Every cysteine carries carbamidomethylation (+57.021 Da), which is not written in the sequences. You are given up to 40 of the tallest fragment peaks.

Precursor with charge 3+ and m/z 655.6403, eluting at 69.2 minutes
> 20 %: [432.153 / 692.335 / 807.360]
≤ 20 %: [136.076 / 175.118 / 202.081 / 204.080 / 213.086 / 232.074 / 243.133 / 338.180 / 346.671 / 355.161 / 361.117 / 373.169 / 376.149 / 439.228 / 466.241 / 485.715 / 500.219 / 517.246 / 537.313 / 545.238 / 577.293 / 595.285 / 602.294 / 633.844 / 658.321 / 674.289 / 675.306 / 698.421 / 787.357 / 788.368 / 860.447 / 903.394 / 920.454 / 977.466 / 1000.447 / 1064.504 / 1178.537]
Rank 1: CAEAILENSGLDPEQYR 99%
Modified residues: only the fixed ones | Formula: C82H129N23O31S | Theoretical neutral mass: 1963.8946 Da | Share of listed intensity explained: 83% | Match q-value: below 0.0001 | Observed mass: 1963.899 Da | Order not shown by the fragments: G10-L11
Explained peaks:
mz,ion
175.12,y(1)
338.18,y(2)
466.24,y(3)
595.29,y(4)
692.34,y(5)
346.67,y(5)(2+)
807.36,y(6)
977.47,y(8)
1064.50,y(9)
1178.54,y(10)
602.29,y(16)(3+)
232.07,b(2)
361.12,b(3)
432.15,b(4)
545.24,b(5)
658.32,b(6)
787.36,b(7)
675.31,y(5)-17
204.08,a(2)
517.25,a(5)
202.08,internal NS
213.09,internal DP
243.13,internal LE
355.16,internal PEQ
373.17,internal SGLD
136.08,imm. Y

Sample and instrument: The material is from Nasonia vitripennis. Enzyme: trypsin. Instrument | Q Exactive HF.